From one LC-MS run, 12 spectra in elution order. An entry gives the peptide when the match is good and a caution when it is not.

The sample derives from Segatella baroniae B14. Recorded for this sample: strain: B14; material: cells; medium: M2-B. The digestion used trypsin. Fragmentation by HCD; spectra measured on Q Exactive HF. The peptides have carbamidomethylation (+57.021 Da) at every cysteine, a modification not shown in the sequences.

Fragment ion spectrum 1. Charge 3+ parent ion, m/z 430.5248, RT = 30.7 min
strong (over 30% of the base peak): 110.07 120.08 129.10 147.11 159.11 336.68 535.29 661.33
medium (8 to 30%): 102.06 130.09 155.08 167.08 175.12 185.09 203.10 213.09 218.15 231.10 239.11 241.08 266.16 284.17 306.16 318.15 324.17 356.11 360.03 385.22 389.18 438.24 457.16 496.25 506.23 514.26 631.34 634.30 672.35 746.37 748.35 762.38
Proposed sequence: TEED(-h2o)ATFETHK [35%]; TEE(-h2o)DATFETHK [25%]; TE(-h2o)EDATFETHK [15%]; T(-h2o)EEDATFETHK [15%]
The doubt is over which residue is modified.
Source protein: Uncharacterized protein (PBR_2624, D8DYX9)
Peak labels, assuming the first: imm E 102.06; imm H 110.07; imm F 120.08; y_1-H2O+ 129.10; y_1-NH3+ 130.09; y_1+ 147.11; a_2+ 203.10; b_2-H2O+ 213.09; b_2+ 231.10; int. TH 239.11; y_2-H2O+ 266.16; y_2+ 284.17; int. EED(-h2o) 356.11; y_3+ 385.22; b_4+ 457.16; y_4-H2O+ 496.25; y_4+ 514.26; y_5+ 661.33; y_6+ 762.38

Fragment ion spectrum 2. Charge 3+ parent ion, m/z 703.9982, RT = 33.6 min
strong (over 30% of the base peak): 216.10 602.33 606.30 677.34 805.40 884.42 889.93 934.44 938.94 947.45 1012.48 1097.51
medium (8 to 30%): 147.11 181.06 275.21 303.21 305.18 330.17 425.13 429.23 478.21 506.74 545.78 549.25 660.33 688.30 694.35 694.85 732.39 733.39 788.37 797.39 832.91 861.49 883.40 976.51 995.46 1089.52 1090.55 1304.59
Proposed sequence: SQDNSRPVQYEQAGMDRK with an M+1 precursor [99%]
Intensity explained: 65%
Bond coverage: 12 of 17
Source protein: Beta-galactosidase (PBR_1723, D8DW02)
Peak labels: y_1+ 147.11; b_2+ 216.10; y_2+ 303.21; y_6-H2O++ 330.17; b_9++ 506.74; y_5+ 606.30; y_6+ 677.34; b_6+ 688.30; y_7-NH3+ 788.37; y_7+ 805.40; y_14++ 832.91; b_8+ 884.42; y_15++ 889.93; y_8+ 934.44; y_16-NH3++ 938.94; y_16++ 947.45; b_9-NH3+ 995.46; b_9+ 1012.48; y_9+ 1097.51; b_11+ 1304.59

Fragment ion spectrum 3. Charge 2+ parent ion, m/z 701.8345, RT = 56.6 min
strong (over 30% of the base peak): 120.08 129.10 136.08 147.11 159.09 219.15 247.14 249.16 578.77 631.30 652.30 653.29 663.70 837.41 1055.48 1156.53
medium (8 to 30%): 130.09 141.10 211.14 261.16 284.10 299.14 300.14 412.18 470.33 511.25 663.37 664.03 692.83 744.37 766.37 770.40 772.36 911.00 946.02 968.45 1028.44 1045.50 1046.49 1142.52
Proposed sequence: VFTSMAIPGSENK + a sodium ion in place of a proton (+21.982 Da) (site open) [90%]
Source protein: Outer membrane protein (PBR_0330, D8DXY1)
Peak labels: imm F 120.08; y_1-H2O+ 129.10; y_1-NH3+ 130.09; y_1+ 147.11; int. IP 211.14; a_2+ 219.15; b_2+ 247.14; y_2+ 261.16; y_3+ 412.18; y_11++ 578.77; y_12++ 652.30; y_6+ 653.29; prec-H2O++ 692.83; y_7+ 766.37; y_8+ 837.41; y_9+ 968.45; y_10+ 1055.48; b_11+ 1142.52; y_11+ 1156.53

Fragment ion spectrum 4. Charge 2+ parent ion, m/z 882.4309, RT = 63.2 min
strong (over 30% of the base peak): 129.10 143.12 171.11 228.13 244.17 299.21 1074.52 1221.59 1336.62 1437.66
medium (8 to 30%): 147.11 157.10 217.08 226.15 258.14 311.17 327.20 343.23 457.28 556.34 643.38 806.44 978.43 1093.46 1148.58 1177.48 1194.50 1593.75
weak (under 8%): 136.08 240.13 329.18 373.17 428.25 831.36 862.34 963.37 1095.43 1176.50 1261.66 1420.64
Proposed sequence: AVGVTDFD(-h2o)GNYSVNVPK [85%]
Intensity explained: 87%
Bond coverage: 13 of 16
Source protein: Outer membrane protein (PBR_0332, D8DXY3)
Peak labels: y_1-H2O+ 129.10; imm Y 136.08; a_2+ 143.12; y_1+ 147.11; int. VG 157.10; b_2+ 171.11; int. TD 217.08; y_2-H2O+ 226.15; b_3+ 228.13; int. GVT-H2O 240.13; y_2+ 244.17; int. GVT 258.14; a_4+ 299.21; int. NVP 311.17; b_4+ 327.20; y_3+ 343.23; int. GVTD 373.17; b_5+ 428.25; y_4+ 457.28; y_5+ 556.34; y_6+ 643.38; y_7+ 806.44; y_10+ 1074.52; y_11+ 1221.59; y_12+ 1336.62; y_13-NH3+ 1420.64; y_13+ 1437.66; y_15+ 1593.75

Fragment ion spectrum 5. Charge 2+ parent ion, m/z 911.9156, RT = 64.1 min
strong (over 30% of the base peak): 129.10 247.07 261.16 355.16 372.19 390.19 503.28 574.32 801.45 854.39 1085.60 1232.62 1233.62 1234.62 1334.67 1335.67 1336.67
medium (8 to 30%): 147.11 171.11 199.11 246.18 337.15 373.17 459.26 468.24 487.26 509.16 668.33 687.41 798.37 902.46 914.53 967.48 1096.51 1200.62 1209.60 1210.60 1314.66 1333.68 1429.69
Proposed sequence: MDFDNDGNLNIAIENK [75%]
Peak labels: y_1-H2O+ 129.10; y_1+ 147.11; b_2+ 247.07; y_2+ 261.16; y_3-H2O+ 372.19; y_3-NH3+ 373.17; y_3+ 390.19; y_4+ 503.28; b_4+ 509.16; y_5+ 574.32; y_7+ 801.45; y_8+ 914.53; y_10+ 1085.60; y_11+ 1200.62; y_12+ 1314.66; y_13+ 1429.69

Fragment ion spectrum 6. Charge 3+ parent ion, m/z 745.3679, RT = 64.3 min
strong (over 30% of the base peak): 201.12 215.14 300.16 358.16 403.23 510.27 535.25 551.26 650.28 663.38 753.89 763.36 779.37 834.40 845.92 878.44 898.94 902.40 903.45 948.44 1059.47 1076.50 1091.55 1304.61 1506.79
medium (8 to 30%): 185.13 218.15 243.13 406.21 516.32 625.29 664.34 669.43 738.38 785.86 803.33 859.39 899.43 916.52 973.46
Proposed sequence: LEDAPW(ox)PATKEELIDYATR [40%]
Peak labels: a_2+ 215.14; b_2+ 243.13; b_3+ 358.16; y_4+ 510.27; y_5+ 625.29; y_6+ 738.38; y_13++ 753.89; y_14-H2O++ 845.92; y_15++ 903.45; y_9-H2O+ 1091.55; y_13+ 1506.79

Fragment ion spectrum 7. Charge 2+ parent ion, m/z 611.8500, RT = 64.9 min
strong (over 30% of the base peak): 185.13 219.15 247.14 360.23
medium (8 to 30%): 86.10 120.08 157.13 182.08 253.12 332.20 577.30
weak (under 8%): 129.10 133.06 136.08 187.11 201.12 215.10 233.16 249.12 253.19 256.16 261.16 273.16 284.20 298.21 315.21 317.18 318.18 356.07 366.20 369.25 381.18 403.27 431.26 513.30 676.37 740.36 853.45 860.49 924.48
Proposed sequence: LALALYPVSM(ox)K with an M+1 precursor [99%]
Intensity explained: 32%
Bond coverage: 6 of 10
Source protein: Uncharacterized protein (PBR_1993, D8DWG0)
Peak labels: imm L/I 86.10; y_1-H2O+ 129.10; imm Y 136.08; a_2+ 157.13; b_2+ 185.13; int. ALA 256.16; b_3+ 298.21; y_3-CH4SO+ 317.18; b_4+ 369.25; y_3+ 381.18; y_5-CH4SO+ 513.30; y_5+ 577.30; y_6-CH4SO+ 676.37; y_6+ 740.36; y_7+ 853.45; y_8-CH4SO+ 860.49; y_8+ 924.48

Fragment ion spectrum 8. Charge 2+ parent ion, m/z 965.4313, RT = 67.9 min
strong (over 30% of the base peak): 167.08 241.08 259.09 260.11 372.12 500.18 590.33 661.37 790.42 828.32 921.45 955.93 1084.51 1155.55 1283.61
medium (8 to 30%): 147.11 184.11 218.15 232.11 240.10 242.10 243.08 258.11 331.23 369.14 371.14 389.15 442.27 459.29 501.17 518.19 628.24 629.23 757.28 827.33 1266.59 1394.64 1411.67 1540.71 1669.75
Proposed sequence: QMEEQQAYMEAMQLAK with an M+1 precursor [99%]
Intensity explained: 92%
Bond coverage: 14 of 15
Source protein: Putative TonB protein (PBR_1105, D8E015)
Peak labels: y_1+ 147.11; y_2+ 218.15; a_2+ 232.11; int. EQ-H2O 240.10; int. EE-H2O 241.08; b_2-H2O+ 242.10; b_2-NH3+ 243.08; int. EQ 258.11; int. EE 259.09; b_2+ 260.11; y_3+ 331.23; b_3-H2O+ 371.14; b_3-NH3+ 372.12; b_3+ 389.15; y_4-NH3+ 442.27; y_4+ 459.29; b_4-H2O+ 500.18; b_4-NH3+ 501.17; b_4+ 518.19; y_5+ 590.33; b_5-H2O+ 628.24; b_5-NH3+ 629.23; y_6+ 661.37; b_6-NH3+ 757.28; y_7+ 790.42; b_7-H2O+ 827.33; b_7-NH3+ 828.32; y_8+ 921.45; prec-H2O++ 955.93; y_9+ 1084.51; y_10+ 1155.55; y_11-NH3+ 1266.59; y_11+ 1283.61; y_12-NH3+ 1394.64; y_12+ 1411.67; y_13+ 1540.71; y_14+ 1669.75

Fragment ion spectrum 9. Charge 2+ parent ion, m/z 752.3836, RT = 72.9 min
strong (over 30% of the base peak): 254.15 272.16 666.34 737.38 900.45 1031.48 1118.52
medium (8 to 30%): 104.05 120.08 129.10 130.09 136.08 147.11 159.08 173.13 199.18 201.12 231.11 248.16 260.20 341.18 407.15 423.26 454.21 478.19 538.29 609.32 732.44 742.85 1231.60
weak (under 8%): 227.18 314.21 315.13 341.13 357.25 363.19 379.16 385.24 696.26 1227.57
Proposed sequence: ASILSMYAGADYIK with an M+1 precursor [99%]
Intensity explained: 84%
Bond coverage: 12 of 13
Source protein: Deoxyribose-phosphate aldolase (deoC, D8DXN3)
Peak labels: imm M 104.05; y_1-H2O+ 129.10; y_1-NH3+ 130.09; imm Y 136.08; y_1+ 147.11; b_2+ 159.08; int. SI-CO 173.13; int. IL-CO 199.18; int. SI 201.12; int. IL 227.18; b_3-H2O+ 254.15; y_2+ 260.20; b_3+ 272.16; int. SIL 314.21; int. AGAD 315.13; a_4+ 357.25; b_4+ 385.24; int. GADY 407.15; y_3+ 423.26; y_4+ 538.29; y_5+ 609.32; y_6+ 666.34; y_7+ 737.38; y_8+ 900.45; y_9+ 1031.48; y_10+ 1118.52; y_11+ 1231.60

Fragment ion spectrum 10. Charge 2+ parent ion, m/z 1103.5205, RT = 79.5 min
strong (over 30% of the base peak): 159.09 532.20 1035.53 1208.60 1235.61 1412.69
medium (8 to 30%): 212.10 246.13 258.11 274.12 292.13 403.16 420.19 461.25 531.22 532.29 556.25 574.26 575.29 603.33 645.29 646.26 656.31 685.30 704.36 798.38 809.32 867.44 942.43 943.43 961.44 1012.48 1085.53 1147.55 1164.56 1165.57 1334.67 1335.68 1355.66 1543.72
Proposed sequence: QYQELMGFPVNMNEIYTK with an M+1 precursor [90%]
Intensity explained: 37%
Bond coverage: 7 of 17
Source protein: Xylulokinase (PBR_2548, D8DYQ3)
Peak labels: b_2-H2O+ 274.12; b_2+ 292.13; b_3-NH3+ 403.16; b_3+ 420.19; b_4-H2O+ 531.22; b_4-NH3+ 532.20; int. PVNMN 556.25; b_5-NH3+ 645.29; int. PVNMNE 685.30; y_8+ 1012.48; y_10+ 1208.60; y_11+ 1355.66; y_12+ 1412.69; y_13+ 1543.72

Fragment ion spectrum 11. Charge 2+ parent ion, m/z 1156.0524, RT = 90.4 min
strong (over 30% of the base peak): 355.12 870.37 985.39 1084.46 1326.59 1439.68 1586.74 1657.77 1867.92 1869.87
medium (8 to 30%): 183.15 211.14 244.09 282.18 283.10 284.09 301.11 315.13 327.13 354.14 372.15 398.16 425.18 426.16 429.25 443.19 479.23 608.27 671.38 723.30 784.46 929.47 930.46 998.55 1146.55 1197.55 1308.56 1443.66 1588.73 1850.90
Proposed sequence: QGDAAPIAFIELVDFDENMSK with an M+1 precursor [99%]
Intensity explained: 85%
Bond coverage: 14 of 20
Source protein: Large ribosomal subunit protein bL17 (rplQ, D8E033)
Peak labels: int. PI-CO 183.15; int. PI 211.14; int. EN 244.09; int. API 282.18; b_3-H2O+ 283.10; b_3-NH3+ 284.09; b_3+ 301.11; int. GDAA 315.13; b_4-H2O+ 354.14; b_4-NH3+ 355.12; b_4+ 372.15; b_5-H2O+ 425.18; b_5-NH3+ 426.16; int. PIAF 429.25; b_5+ 443.19; y_4+ 479.23; y_5+ 608.27; int. PIAFIE 671.38; y_6+ 723.30; y_7+ 870.37; y_8+ 985.39; y_9+ 1084.46; prec-H2O++ 1146.55; y_10+ 1197.55; y_11-H2O+ 1308.56; y_11+ 1326.59; y_12+ 1439.68; y_13+ 1586.74; y_14+ 1657.77; y_16-NH3+ 1850.90; y_16+ 1867.92

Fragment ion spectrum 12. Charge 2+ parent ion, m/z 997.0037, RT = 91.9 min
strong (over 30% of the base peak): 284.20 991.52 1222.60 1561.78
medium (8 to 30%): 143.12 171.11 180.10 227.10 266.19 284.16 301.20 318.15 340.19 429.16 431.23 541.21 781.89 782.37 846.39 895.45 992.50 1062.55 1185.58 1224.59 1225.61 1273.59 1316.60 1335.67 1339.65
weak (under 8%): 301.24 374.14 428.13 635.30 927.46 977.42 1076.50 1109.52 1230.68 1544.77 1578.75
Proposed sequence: GILM(ox)PELPTELFEEMVK with an M+1 precursor [99%]
Intensity explained: 60%
Bond coverage: 8 of 16
Source protein: Branched-chain-amino-acid aminotransferase (ilvE, D8DVK1)
Peak labels: a_2+ 143.12; b_2+ 171.11; int. PE 227.10; b_3-H2O+ 266.19; b_3+ 284.20; int. PEL 340.19; int. M(ox)PE 374.14; b_4+ 431.23; y_5+ 635.30; y_6+ 782.37; y_14-NH3++ 846.39; y_7+ 895.45; y_10+ 1222.60; y_11+ 1335.67; y_13-NH3+ 1544.77; y_13+ 1561.78